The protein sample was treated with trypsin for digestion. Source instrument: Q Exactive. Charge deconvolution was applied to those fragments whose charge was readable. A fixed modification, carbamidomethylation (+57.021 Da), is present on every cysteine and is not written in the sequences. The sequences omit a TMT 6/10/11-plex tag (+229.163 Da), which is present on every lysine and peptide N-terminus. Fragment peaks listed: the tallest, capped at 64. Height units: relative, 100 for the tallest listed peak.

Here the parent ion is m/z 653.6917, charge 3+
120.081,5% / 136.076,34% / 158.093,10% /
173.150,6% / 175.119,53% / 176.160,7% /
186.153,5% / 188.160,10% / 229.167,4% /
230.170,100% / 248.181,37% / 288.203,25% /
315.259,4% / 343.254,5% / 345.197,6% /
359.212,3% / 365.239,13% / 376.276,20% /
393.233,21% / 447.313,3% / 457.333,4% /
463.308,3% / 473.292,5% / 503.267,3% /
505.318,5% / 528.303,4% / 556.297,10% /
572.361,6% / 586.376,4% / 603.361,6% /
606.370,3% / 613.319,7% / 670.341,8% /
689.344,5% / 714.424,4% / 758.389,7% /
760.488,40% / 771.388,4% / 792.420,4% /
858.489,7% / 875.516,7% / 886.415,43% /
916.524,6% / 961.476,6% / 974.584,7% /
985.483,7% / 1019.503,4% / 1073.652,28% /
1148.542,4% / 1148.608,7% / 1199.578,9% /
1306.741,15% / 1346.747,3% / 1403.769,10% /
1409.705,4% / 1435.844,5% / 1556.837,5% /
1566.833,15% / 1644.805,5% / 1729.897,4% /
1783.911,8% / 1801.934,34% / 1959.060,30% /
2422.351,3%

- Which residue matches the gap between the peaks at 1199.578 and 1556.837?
  The step is 357.259; lysine (K) with a TMT 6/10/11-plex tag has residue mass 357.258 and matches it.

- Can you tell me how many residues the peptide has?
  It contains 13 residues.

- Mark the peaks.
  Imm-Y = 136.076, y1-17 = 158.093, y1 = 175.119, intact tag = 230.170, a1 = 365.239, b1 = 393.233, internal KV = 457.333, internal DK = 473.292, a2 = 528.303, b2 = 556.297, internal VDK = 572.361, internal KVE = 586.376, b3 = 613.319, b4 = 670.341, y4 = 760.488, b5 = 771.388, y5-17 = 858.489, y5 = 875.516, b6 = 886.415, y6 = 974.584, b7 = 985.483, y7 = 1073.652, b9 = 1199.578, y10 = 1346.747, y11 = 1403.769, b10 = 1556.837, y12 = 1566.833, parent = 1959.060

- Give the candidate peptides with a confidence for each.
  YYGGTDVVDKVER (very high)

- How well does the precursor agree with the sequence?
  The computed m/z is 653.6911; the error is therefore +0.9 ppm.

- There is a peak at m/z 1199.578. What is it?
  Peak at m/z 1199.578, assigned b9: the first 9 residues (YYGGTDVVD), charge 1+.